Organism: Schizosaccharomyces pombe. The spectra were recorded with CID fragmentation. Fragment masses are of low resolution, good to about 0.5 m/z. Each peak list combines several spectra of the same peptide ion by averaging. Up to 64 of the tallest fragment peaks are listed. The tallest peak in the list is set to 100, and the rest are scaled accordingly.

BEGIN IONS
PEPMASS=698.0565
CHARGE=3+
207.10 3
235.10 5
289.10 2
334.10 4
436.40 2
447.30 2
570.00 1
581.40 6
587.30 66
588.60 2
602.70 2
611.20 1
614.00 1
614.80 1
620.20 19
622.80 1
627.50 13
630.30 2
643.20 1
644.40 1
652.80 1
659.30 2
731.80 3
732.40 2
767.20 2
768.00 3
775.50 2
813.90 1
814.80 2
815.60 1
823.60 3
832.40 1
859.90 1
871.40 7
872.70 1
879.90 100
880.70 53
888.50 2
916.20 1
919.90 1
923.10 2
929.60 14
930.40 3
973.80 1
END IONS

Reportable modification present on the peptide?
No, there is none to report.

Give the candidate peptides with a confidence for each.
SFVPQAPIHQVINTLAQTK
ID confidence: near certain, 99%

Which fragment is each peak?
731.80 → y13++
879.90 → y16++
587.30 → y16+++
929.60 → y17++
620.20 → y17+++
235.10 → b2
334.10 → b3
602.70 → b11++
659.30 → b12++
207.10 → a2

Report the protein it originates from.
ATP-dependent helicase fft2 (fft2, O74842), residues 269 to 287.

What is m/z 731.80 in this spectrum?
m/z 731.80 is due to y13++, that is, the last 13 residues (PIHQVINTLAQTK), charge 2+.

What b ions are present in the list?
b2, b3, b11 and b12.